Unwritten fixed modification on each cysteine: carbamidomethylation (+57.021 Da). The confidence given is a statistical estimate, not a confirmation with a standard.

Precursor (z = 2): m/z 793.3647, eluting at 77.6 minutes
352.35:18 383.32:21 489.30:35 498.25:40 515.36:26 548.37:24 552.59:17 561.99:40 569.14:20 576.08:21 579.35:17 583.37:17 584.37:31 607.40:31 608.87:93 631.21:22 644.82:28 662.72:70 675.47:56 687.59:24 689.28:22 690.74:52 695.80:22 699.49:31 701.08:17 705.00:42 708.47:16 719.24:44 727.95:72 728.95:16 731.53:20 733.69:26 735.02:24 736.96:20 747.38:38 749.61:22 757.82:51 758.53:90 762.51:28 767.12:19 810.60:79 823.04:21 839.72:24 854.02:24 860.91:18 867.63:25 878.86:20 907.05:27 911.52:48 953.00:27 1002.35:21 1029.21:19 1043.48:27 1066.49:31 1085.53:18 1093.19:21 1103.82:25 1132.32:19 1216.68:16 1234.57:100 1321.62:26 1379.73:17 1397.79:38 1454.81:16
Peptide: IPDYWTPETMYGL (0.99)
Molecular formula: C75H104N14O22S | Error: -1.4 ppm | Intensity explained: 29% | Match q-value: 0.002 | Protein: Protein timeless (tim, P49021) | Specificity: one end was not made by the enzyme
Peak annotations:
352.35 18 y3
383.32 21 n/a
489.30 35 b4
498.25 40 n/a
515.36 26 n/a
548.37 24 n/a
552.59 17 n/a
561.99 40 n/a
569.14 20 n/a
576.08 21 n/a
579.35 17 n/a
583.37 17 n/a
584.37 31 y5
607.40 31 n/a
608.87 93 n/a
631.21 22 n/a
644.82 28 n/a
662.72 70 n/a
675.47 56 b5
687.59 24 n/a
689.28 22 n/a
690.74 52 n/a
695.80 22 n/a
699.49 31 n/a
701.08 17 n/a
705.00 42 n/a
708.47 16 n/a
719.24 44 n/a
727.95 72 n/a
728.95 16 n/a
731.53 20 n/a
733.69 26 n/a
735.02 24 n/a
736.96 20 n/a
747.38 38 n/a
749.61 22 n/a
757.82 51 n/a
758.53 90 b6-18
762.51 28 n/a
767.12 19 n/a
810.60 79 y7
823.04 21 n/a
839.72 24 n/a
854.02 24 n/a
860.91 18 n/a
867.63 25 n/a
878.86 20 n/a
907.05 27 n/a
911.52 48 y8
953.00 27 n/a
1002.35 21 b8
1029.21 19 n/a
1043.48 27 n/a
1066.49 31 n/a
1085.53 18 b9-18
1093.19 21 n/a
1103.82 25 n/a
1132.32 19 n/a
1216.68 16 b10-18
1234.57 100 b10
1321.62 26 n/a
1379.73 17 b11-18
1397.79 38 b11
1454.81 16 b12

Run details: Sample organism: Drosophila melanogaster. Recorded for this sample: strain: S2; material: cells, immunoprecipitated gel band. Digestion protease: trypsin. Spectra from LTQ Orbitrap Elite, fragmentation method CID. MS2 resolution: low (0.5 m/z tolerance).